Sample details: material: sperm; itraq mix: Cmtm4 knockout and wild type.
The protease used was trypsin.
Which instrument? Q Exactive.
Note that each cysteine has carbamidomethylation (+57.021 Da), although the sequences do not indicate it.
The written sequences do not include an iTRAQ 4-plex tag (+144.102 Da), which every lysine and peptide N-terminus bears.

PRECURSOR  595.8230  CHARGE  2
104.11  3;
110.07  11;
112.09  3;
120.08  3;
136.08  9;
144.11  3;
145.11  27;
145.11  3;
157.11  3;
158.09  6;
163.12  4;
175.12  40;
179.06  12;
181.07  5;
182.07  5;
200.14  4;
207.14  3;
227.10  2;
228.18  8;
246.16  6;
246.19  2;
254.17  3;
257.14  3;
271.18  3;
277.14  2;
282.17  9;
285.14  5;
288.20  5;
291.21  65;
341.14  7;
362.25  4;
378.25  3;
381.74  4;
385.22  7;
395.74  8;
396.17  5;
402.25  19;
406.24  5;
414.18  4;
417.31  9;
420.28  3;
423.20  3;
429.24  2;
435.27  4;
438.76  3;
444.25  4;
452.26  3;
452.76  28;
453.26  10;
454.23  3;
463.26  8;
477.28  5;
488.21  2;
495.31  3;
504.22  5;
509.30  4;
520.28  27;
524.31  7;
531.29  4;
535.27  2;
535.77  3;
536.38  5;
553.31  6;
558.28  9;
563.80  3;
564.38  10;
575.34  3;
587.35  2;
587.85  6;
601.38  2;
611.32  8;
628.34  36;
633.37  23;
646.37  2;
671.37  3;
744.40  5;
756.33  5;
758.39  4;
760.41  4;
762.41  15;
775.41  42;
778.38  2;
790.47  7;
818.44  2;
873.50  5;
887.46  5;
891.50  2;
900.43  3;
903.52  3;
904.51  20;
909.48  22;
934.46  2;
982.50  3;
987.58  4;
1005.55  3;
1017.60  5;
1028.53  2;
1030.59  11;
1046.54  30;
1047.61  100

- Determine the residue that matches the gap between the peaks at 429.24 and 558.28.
  Difference 129.04, in line with glutamate (E) (residue mass 129.04).

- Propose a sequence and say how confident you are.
  1) HFELGGDK (99%)

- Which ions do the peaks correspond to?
  * 291.21 = y1
* 520.28 = y4
* 145.11 = cleaved tag
* 633.37 = y5
* 909.48 = y7
* 762.41 = y6
* 110.07 = immonium H
* 282.17 = b1
* 558.28 = b3
* 463.26 = y3
* 744.40 = y6-H2O
* 406.24 = y2
* 120.08 = immonium F
* 254.17 = a1
* 900.43 = b7
* 671.37 = b4
* 429.24 = b2

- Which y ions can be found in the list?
  y1, y2, y3, y4, y5, y6 and y7.